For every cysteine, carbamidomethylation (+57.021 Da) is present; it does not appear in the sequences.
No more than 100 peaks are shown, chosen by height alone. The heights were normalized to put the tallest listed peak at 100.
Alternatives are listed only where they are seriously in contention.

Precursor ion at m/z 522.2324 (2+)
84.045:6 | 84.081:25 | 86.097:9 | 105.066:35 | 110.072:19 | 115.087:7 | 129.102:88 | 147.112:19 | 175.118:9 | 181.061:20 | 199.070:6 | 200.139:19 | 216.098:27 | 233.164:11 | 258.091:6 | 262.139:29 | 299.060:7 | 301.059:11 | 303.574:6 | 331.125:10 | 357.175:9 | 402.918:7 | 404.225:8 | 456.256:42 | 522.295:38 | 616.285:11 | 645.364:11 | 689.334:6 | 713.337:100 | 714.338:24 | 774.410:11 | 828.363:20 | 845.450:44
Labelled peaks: 175.118 y1 +R, 456.256 y4 +PPS, 616.285 y5 +C, 713.337 y6 +P, 357.175 y6^2, 828.363 y7 +D, 216.098 b2 +SQ, 331.125 b3 +D, 199.070 b2-NH3, 84.045 Imm-Q-NH3, 714.338 y6+i
First choice: SQDPCPPSR
Estimated probability: 99%
Close rivals: none found
PTMs: only the fixed ones
Elemental formula: C41H66N14O16S
Precursor mass error: +0.1 ppm
Share of listed intensity explained: 38%
Bond coverage: 5 of 8
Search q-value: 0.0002

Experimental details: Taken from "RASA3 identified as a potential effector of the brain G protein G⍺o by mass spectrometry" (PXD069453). Species: Mus musculus. Recorded for this sample: material: whole brain lysate immunoprecipitate; treatment: control IgG IP; extract: gel plug in-gel tryptic digest. The peptides result from digestion with trypsin. Spectrometer: Q Exactive Plus.